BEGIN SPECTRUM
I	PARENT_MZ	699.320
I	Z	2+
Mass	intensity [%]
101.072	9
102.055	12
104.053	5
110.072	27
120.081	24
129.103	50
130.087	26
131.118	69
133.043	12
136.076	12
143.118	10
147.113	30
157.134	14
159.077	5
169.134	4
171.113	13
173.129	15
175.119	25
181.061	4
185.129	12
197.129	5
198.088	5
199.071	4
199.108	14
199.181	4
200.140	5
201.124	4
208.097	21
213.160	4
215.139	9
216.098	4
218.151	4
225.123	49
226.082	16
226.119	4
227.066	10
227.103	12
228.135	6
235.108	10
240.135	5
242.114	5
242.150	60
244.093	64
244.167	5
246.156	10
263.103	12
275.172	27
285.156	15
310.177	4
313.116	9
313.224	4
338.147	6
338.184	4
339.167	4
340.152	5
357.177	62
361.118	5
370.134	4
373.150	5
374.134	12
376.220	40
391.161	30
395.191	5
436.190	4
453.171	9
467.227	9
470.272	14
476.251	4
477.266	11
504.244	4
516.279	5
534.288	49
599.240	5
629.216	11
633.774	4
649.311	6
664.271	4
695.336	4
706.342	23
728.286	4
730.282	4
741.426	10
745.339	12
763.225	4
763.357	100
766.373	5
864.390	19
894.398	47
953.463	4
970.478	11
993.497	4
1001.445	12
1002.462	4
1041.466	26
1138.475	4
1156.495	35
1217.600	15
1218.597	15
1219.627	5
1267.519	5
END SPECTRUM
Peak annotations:
y1: 147.11
y2: 218.15
y3: 275.17
y4: 376.22
y5: 477.27
y6: 534.29
y7: 649.31
y8: 706.34
y9: 763.36
y10: 894.40
y11: 1041.47
y12: 1156.50
b2: 242.15
b3: 357.18
b4: 504.24
y1-H2O: 129.10
y1-NH3: 130.09
y2-H2O: 200.14
y2-NH3: 201.12
y6-H2O: 516.28
y9-H2O: 745.34
y12-H2O: 1138.48
y13-NH3: 1267.52
y13-H2O++: 633.77
b2-NH3: 225.12
b3-H2O: 339.17
b3-NH3: 340.15
a4: 476.25
int GT: 159.08
int QD-CO: 216.10
int DF-CO: 235.11
int QD: 244.09
int DF: 263.10
int MGGD: 361.12
int QDF: 391.16
immonium Q: 101.07
immonium M: 104.05
immonium F: 120.08
First choice: IQDFMGGDGTTGAK (0.99)
Modifications: none
Chemical formula: C58H92N16O22S
Source protein: Crh-like protein (NCU05974, Q7S222)
Taxon: Neurospora crassa
Measured neutral mass: 1396.625 Da
Stretches of unproven order: I1-Q2

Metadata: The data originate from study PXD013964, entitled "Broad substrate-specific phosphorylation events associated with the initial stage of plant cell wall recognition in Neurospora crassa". Sampled organism(s): Neurospora crassa. Digestion of the proteins employed trypsin. These spectra were measured on Q Exactive.